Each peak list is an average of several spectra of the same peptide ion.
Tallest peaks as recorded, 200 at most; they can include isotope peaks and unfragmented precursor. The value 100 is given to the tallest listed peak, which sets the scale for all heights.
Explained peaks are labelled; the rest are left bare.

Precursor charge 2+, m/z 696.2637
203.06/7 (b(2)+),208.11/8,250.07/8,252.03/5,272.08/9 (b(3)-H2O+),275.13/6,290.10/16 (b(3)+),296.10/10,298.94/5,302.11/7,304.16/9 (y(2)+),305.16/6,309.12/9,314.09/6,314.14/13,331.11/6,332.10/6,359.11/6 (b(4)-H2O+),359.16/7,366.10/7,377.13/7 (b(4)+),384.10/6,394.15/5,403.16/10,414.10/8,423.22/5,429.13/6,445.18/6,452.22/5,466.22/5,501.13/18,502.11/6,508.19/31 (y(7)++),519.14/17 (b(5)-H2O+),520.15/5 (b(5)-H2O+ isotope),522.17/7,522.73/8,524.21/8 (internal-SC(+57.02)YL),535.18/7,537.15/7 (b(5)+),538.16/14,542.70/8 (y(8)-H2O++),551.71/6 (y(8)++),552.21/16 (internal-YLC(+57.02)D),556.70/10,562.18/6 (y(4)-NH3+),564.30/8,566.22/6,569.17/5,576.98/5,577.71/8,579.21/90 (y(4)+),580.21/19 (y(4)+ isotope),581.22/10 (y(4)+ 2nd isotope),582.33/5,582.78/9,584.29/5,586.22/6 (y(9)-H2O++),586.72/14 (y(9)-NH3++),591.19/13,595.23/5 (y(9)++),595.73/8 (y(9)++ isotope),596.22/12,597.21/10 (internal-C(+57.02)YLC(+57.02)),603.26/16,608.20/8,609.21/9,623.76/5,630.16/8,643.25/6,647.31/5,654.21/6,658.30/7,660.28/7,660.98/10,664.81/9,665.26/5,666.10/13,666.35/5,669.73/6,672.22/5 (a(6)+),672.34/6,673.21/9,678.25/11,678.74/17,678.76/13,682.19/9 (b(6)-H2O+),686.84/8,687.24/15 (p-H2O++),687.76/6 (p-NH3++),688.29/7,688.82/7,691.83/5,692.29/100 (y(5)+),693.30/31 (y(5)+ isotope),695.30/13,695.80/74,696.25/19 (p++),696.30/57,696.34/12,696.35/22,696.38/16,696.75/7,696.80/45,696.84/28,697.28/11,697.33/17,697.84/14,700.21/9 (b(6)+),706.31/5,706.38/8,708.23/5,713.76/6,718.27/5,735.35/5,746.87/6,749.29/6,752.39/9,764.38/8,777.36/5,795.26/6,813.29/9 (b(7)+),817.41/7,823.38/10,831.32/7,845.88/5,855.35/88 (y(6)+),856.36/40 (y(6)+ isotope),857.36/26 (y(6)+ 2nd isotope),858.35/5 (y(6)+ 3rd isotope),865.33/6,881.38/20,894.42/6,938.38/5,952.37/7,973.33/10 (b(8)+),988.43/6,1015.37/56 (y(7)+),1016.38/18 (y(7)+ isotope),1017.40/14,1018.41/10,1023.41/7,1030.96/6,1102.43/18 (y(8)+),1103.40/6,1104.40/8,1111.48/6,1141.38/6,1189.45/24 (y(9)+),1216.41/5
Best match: SDSSC(+57.02)YLC(+57.02)DER - high, 99%
PTMs: carbamidomethylation on C5 and carbamidomethylation on C8 | Molecular formula: C53H82N16O24S2 | Explained intensity: 43% | Bond coverage: 8 of 10 | Residues whose order the peaks leave open: S1-D2, E10-R11

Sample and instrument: Organism: Zea mays. Fragmentation technique: CID.